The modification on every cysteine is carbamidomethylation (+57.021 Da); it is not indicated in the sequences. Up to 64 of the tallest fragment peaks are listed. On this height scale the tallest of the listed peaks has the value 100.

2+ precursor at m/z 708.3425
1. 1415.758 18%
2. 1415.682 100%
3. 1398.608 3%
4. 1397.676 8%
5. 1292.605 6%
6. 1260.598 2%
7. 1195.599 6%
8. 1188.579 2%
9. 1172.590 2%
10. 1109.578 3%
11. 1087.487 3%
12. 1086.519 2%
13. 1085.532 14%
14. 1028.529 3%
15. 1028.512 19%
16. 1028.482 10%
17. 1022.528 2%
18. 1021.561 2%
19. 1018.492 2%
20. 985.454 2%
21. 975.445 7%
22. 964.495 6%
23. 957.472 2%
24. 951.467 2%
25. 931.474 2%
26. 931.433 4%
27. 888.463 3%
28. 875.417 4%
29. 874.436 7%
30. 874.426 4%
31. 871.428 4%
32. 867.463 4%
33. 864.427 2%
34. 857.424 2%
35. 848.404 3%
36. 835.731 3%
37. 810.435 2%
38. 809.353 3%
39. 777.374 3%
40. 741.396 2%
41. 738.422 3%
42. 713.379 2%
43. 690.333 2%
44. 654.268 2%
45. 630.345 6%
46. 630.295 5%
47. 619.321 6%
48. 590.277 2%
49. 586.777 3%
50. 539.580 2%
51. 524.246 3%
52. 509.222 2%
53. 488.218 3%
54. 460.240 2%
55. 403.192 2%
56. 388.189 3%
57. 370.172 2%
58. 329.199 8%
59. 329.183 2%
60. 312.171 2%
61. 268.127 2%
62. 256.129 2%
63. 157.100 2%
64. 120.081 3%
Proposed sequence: GVSSGPGPM[Oxidation]GLMGPR
Conf.: 0.99
Modified residues: oxidation on M9
Theoretical neutral mass: 1414.6697 Da
Mass error: +0.5 ppm
Share of listed intensity explained: 57%
Bond coverage: 10 of 14
Protein match: Collagen alpha-2(I) chain (Col1a2, Q01149)
Observed mass: 1414.670 Da
Order taken from the database: G1-V2, G10-L11, G13-R15
Identified fragments: precursor (1415.682), y10 (1028.512), y11 (1085.532), y3 (329.199), y6 (630.345), y13-CH4SO (1195.599), y13^2 (630.295), y9 (931.433), y9-CH4SO (867.463), y8 (874.426), y12^2 (586.777), y7 (777.374), b12 (1087.487), b5 (388.189), b7-H2O (524.246), y8-NH3 (857.424), b2 (157.100), y8-CH4SO (810.435), y4 (460.240), y7-CH4SO (713.379), y3-NH3 (312.171), b5-H2O (370.172)

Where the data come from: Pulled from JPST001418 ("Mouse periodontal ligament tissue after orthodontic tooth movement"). Biological source: Mus musculus. Recorded for this sample: strain: C57BL/6J; material: periodontal ligament, distal side (tension); treatment: none (contralateral control molar); time: 14 days. The peptides come from proteins digested with trypsin. Acquired on TripleTOF 5600.